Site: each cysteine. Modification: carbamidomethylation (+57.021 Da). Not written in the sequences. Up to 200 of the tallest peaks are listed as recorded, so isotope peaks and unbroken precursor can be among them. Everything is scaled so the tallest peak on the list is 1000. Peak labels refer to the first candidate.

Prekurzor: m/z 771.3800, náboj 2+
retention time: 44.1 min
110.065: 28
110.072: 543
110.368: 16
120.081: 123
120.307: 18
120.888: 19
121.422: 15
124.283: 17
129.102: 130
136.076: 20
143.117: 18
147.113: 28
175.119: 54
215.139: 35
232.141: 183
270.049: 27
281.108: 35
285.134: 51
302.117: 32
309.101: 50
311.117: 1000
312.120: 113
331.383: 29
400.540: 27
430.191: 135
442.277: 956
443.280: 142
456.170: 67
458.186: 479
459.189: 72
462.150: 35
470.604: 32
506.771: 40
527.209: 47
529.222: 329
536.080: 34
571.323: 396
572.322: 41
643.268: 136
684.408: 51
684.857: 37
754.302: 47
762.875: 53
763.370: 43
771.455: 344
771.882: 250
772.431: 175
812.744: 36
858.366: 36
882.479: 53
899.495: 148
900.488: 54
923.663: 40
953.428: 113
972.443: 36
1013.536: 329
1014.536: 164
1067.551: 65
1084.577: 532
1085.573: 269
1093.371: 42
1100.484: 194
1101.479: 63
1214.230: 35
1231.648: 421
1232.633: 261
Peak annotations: 110.072 immonium H; 120.081 immonium F; 175.119 y1; 232.141 y2; 285.134 HF internal; 311.117 b2; 312.120 b2 iso1; 430.191 a3; 442.277 y4; 443.280 y4 iso1; 458.186 b3; 459.189 b3 iso1; 529.222 b4; 571.323 y5; 572.322 y5 iso1; 643.268 b5; 684.408 y6; 684.857 y12^2; 754.302 b6-NH3; 762.875 p-NH3^2; 763.370 p-NH3^2 iso1; 858.366 b7; 882.479 y8-NH3; 899.495 y8; 953.428 b8-H2O; 1013.536 y9; 1014.536 y9 iso1; 1067.551 y10-NH3; 1084.577 y10; 1085.573 y10 iso1; 1100.484 b9; 1101.479 b9 iso1; 1231.648 y11
Sequence: (+42.01)-MHFANQSIEPLGR 99%
Modifications: acetylation on the N-terminus; Calculated monoisotopic mass: 1540.7456 Da; Mass error: -0.1 ppm; Intensity explained: 78%

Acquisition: Species sampled: Homo sapiens. Cleaved with trypsin. MS2 fragmentation method: HCD.